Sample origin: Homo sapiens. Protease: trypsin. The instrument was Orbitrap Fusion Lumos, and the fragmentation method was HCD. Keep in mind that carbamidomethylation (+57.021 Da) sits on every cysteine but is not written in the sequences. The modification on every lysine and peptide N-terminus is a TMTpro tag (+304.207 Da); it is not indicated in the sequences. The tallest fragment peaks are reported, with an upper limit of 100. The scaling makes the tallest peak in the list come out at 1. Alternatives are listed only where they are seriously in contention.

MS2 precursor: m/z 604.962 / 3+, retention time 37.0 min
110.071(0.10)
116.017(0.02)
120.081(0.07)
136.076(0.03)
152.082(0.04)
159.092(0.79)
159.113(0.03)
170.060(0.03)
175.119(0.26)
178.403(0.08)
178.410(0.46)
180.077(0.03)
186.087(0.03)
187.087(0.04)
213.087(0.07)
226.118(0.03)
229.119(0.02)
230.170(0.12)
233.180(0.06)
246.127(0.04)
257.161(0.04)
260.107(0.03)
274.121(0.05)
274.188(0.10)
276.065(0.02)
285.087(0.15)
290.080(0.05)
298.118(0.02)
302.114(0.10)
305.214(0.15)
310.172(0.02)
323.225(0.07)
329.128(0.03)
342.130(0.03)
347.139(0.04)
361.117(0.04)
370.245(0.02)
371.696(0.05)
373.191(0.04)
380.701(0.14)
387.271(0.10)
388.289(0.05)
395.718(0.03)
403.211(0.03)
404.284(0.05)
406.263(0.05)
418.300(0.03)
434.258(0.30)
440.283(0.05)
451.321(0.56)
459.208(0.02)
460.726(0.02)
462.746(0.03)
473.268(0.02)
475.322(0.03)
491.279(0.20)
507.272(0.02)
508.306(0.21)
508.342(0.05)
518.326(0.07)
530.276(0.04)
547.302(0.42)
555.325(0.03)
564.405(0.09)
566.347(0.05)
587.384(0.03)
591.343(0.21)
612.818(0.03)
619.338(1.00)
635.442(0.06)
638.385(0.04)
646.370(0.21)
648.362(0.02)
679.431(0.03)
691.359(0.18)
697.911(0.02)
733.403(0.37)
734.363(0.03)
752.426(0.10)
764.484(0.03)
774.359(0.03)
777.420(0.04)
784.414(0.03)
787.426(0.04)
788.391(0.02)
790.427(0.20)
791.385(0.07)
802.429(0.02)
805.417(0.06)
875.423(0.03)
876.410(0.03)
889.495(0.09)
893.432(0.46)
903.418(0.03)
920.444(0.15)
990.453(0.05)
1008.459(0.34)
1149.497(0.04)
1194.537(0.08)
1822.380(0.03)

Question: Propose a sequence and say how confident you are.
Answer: EGQWDCSVCLVR, 0.99

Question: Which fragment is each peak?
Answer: imm. W at 159.092, y1 at 175.119, GQ internal at 186.087, CL-CO internal at 246.127, y2-NH3 at 257.161, VC internal at 260.107, CL internal at 274.121, y2 at 274.188, DC internal at 276.065, WD internal at 302.114, tag ion at 305.214, CSV-H2O internal at 329.128, CSV internal at 347.139, y3-NH3 at 370.245, VCL internal at 373.191, y3 at 387.271, a1 at 406.263, b1 at 434.258, b2-H2O at 473.268, b2 at 491.279, y4-NH3 at 530.276, y4 at 547.302, a3 at 591.343, b3 at 619.338, y5 at 646.370, y6 at 733.403, a4 at 777.420, b4-NH3 at 788.391, b4 at 805.417, y7-H2O at 875.423, y7-NH3 at 876.410, y7 at 893.432, b5-NH3 at 903.418, b5 at 920.444, y8-H2O at 990.453, y8 at 1008.459, b7-H2O at 1149.497, y9 at 1194.537

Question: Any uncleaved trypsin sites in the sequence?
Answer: No, none.

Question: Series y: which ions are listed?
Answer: y1, y2, y3, y4, y5, y6, y7, y8 and y9.

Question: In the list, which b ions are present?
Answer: b1, b2, b3, b4 and b5.